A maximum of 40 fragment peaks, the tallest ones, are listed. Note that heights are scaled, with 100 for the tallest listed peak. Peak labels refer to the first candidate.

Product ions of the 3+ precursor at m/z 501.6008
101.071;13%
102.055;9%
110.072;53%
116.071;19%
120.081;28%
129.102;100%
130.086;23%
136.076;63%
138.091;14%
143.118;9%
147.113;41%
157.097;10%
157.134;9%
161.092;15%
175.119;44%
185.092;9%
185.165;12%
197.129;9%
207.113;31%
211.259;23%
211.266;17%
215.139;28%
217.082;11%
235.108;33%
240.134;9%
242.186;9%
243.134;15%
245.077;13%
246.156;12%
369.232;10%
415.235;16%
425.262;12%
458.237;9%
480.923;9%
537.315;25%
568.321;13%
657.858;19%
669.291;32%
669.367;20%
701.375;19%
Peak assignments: y1 (147.11); y11(2+) (657.86); y12(2+) (701.38); y1-H2O (129.10); y1-NH3 (130.09); a2 (161.09); immonium E (102.06); immonium H (110.07)
Sequences that fit:
  TSTTHMVDEILKK, probability 0.90
Mods: none | Calculated mass: 1501.7810 Da | Precursor mass error: -0.3 ppm | Intensity explained: 32% | Bond coverage: 3 of 12 | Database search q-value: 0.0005 | Protein: UDP-N-acetylmuramoyl-L-alanyl-D-glutamate--2,6-diaminopimelate ligase (murE, Q03523) | Taxon: Bacillus subtilis | Measured neutral mass: 1501.781 Da | Residues whose order the peaks leave open: T3-K12

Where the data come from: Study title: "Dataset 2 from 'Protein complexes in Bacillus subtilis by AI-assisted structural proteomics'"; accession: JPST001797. Species sampled: Bacillus subtilis subsp. subtilis str. 168. Experimental condition: strain: 168; material: cell debris (insoluble fraction); treatment: in-cell crosslinking with DSSO; fraction: SCX 14. The proteins were cleaved with trypsin. Source instrument: Q Exactive HF.